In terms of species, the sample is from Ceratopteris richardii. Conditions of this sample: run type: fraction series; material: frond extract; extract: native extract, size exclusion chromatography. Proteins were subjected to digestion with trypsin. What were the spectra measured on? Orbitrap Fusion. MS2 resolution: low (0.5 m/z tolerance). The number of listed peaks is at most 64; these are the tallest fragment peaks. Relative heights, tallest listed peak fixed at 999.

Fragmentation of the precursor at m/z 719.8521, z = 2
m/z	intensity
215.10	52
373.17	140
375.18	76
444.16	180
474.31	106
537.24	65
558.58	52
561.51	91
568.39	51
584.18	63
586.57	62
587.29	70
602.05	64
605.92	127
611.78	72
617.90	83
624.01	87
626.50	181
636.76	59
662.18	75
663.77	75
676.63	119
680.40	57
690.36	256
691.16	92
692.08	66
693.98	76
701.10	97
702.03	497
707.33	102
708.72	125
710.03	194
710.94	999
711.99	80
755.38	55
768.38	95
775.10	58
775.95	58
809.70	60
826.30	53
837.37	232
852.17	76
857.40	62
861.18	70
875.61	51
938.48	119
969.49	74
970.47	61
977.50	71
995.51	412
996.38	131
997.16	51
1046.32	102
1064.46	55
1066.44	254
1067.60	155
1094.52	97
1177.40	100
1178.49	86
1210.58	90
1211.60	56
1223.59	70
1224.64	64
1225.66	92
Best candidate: DAWAGTFESVISR
Estimated probability: 99%
Modifications: none
Calculated monoisotopic mass: 1437.6888 Da
Share of listed intensity explained: 49%
Bonds covered: 9 of 12
Source protein: Uncharacterized protein (KP509_07G019000, A0A8T2UGC0)
Measured neutral mass: 1437.690 Da
Fragment matches: 710.94 is precursor-H2O++, 995.51 is y(9), 690.36 is y(6), 1066.44 is y(10), 837.37 is y(7), 444.16 is b(4), 1067.60 is y(10) 13C, 373.17 is b(3), 996.38 is y(9) 13C, 938.48 is y(8), 474.31 is y(4), 1177.40 is b(11), 691.16 is y(6) 13C, 561.51 is y(5), 1178.49 is b(11) 13C, 617.90 is y(11)-H2O++, 375.18 is y(3), 977.50 is y(9)-H2O, 584.18 is b(6)-H2O, 1064.46 is b(10)